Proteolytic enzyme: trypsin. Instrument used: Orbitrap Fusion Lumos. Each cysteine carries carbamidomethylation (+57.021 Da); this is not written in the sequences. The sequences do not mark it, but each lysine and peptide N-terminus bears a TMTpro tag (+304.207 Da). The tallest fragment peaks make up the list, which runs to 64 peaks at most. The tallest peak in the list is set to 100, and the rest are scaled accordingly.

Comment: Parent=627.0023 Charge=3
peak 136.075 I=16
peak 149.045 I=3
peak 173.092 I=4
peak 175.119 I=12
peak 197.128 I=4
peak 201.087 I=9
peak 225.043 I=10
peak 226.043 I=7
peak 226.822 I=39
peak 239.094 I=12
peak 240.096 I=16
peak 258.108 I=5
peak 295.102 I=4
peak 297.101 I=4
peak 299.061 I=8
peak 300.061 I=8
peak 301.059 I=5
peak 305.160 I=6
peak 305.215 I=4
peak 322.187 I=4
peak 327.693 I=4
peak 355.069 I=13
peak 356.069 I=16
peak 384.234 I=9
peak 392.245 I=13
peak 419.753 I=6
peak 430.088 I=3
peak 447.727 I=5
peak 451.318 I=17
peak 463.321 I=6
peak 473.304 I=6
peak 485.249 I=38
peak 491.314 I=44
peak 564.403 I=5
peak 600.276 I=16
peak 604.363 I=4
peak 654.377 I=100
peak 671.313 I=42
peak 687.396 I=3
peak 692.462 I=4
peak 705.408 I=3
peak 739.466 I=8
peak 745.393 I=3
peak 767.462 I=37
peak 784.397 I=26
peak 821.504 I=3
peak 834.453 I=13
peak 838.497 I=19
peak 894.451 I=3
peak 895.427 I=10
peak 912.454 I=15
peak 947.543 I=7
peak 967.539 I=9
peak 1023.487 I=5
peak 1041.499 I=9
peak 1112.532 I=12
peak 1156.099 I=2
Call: SVYIAEQLADYFR [secure]
Calculated mass: 1877.9848 Da
Error: +0.1 ppm
Share of listed intensity explained: 70%
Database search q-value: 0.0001
Measured neutral mass: 1877.985 Da
Ion assignments: 136.075 immonium Y | 173.092 AE-CO internal | 175.119 y1 | 201.087 AE internal | 240.096 EQ-H2O internal | 258.108 EQ internal | 305.160 y2-NH3 | 305.215 cleaved tag | 322.187 y2 | 392.245 b1 | 447.727 y7-H2O++ | 463.321 a2 | 473.304 b2-H2O | 485.249 y3 | 491.314 b2 | 600.276 y4 | 654.377 b3 | 671.313 y5 | 739.466 a4 | 767.462 b4 | 784.397 y6 | 838.497 b5 | 894.451 y7-H2O | 895.427 y7-NH3 | 912.454 y7 | 967.539 b6 | 1023.487 y8-H2O | 1041.499 y8 | 1112.532 y9